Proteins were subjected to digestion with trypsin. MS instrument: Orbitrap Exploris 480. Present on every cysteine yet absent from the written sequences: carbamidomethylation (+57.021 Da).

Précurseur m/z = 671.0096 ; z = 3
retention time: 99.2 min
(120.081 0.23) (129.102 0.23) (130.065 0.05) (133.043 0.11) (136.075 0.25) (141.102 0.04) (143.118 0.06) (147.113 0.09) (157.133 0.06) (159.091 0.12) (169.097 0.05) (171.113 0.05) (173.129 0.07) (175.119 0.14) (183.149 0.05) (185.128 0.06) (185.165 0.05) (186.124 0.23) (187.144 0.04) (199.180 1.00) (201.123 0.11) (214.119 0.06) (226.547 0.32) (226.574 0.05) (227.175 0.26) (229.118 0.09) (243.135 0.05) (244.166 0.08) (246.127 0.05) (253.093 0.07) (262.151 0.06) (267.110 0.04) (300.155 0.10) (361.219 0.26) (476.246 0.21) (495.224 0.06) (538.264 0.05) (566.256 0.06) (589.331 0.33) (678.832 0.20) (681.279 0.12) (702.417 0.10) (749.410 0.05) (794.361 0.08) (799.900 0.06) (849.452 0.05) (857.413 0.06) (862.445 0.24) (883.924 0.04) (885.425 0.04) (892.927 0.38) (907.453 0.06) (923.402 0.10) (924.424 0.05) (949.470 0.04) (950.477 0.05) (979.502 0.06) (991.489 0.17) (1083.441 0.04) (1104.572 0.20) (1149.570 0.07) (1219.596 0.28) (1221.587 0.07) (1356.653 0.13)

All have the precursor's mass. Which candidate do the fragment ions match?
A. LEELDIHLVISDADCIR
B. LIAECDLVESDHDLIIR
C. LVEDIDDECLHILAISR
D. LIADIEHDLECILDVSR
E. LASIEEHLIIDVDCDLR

D - LIADIEHDLECILDVSR.

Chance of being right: 0.99
Annotation: y1 175.119, y2 262.151, y3 361.219, y4 476.246, y5 589.331, y6 702.417, y7 862.445, y8 991.489, y9 1104.572, y10 1219.596, y11 1356.653, y11++ 678.832, y13++ 799.900, y14++ 857.413, y15++ 892.927, y16++ 949.470, b2 227.175, b8 907.453, b10 1149.570, y15-H2O++ 883.924, a2 199.180, internal IA-CO 157.133, internal IA 185.128, internal DI-CO 201.123, internal DI 229.118, internal IE 243.135, internal HD 253.093, internal EH 267.110, internal IAD 300.155, internal DIEH 495.224, C(cam) immonium 133.043